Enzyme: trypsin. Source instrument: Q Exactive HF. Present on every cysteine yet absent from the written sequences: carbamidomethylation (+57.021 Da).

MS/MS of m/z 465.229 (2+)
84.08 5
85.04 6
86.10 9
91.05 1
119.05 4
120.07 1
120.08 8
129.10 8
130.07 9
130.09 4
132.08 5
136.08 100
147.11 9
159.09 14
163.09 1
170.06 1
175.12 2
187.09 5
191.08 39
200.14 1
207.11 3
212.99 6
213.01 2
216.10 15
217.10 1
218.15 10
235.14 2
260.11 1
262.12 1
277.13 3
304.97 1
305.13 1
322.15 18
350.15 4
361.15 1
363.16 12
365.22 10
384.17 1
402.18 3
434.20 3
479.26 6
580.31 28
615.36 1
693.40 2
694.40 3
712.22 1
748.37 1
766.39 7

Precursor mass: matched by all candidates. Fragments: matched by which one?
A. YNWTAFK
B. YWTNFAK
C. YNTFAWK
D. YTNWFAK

Option: B; peptide: YWTNFAK.

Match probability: 0.99
Fragment annotation:
84.08	imm(K-NH3)
120.08	imm(F)
129.10	y1-H2O
130.09	y1-NH3
136.08	imm(Y)
147.11	y1
159.09	imm(W)
200.14	y2-H2O
216.10	int. TN
218.15	y2
262.12	int. NF
322.15	a2
350.15	b2
363.16	int. TNF
365.22	y3
384.17	int. WTN-H2O
402.18	int. WTN
434.20	int. TNFA
479.26	y4
580.31	y5
766.39	y6